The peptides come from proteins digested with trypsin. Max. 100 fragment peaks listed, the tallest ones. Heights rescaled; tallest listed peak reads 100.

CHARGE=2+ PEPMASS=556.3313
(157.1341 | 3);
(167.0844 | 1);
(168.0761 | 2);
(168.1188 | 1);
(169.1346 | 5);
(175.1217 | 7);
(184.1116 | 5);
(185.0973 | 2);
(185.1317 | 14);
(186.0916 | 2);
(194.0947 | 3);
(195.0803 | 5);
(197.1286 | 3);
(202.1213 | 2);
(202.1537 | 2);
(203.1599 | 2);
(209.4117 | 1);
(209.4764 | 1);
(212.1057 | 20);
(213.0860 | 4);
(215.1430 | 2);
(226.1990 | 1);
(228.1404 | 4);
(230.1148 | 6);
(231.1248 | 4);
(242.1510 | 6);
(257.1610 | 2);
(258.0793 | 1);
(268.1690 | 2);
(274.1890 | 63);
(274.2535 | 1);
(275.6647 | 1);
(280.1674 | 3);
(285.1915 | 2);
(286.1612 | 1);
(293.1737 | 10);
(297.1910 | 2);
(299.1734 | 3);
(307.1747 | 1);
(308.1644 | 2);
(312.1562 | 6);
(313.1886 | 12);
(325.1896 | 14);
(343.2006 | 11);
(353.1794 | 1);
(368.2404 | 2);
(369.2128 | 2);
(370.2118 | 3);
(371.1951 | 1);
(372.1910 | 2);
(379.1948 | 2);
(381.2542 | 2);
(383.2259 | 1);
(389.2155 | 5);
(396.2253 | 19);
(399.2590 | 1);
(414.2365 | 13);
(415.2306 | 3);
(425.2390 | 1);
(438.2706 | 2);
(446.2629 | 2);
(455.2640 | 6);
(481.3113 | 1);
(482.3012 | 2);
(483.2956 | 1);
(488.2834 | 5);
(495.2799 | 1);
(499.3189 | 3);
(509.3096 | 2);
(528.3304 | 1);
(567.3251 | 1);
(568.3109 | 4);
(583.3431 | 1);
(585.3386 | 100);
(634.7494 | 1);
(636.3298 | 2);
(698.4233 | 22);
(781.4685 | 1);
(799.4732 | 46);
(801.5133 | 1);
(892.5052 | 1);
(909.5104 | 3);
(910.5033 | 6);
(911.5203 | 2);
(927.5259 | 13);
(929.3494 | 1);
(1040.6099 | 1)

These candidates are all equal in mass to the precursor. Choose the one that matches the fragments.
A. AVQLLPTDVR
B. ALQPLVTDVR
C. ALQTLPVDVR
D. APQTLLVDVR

Candidate C, ALQTLPVDVR.

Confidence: 0.99
Explained peaks: {"175.1217": "y1", "274.1890": "y2", "389.2155": "y3", "488.2834": "y4", "585.3386": "y5", "293.1737": "y5^2", "698.4233": "y6", "799.4732": "y7", "927.5259": "y8", "1040.6099": "y9", "185.1317": "b2", "313.1886": "b3", "414.2365": "b4", "257.1610": "y2-NH3", "372.1910": "y3-NH3", "567.3251": "y5-H2O", "568.3109": "y5-NH3", "781.4685": "y7-H2O", "909.5104": "y8-H2O", "910.5033": "y8-NH3", "455.2640": "y8-H2O^2", "396.2253": "b4-H2O", "509.3096": "b5-H2O", "157.1341": "a2", "285.1915": "a3", "169.1346": "int(PV-CO)", "197.1286": "int(PV)", "202.1213": "int(QT-CO)", "212.1057": "int(QT-H2O)", "230.1148": "int(QT)", "242.1510": "int(LQ)", "312.1562": "int(PVD)", "325.1896": "int(LQT-H2O)", "343.2006": "int(LQT)", "425.2390": "int(LPVD)"}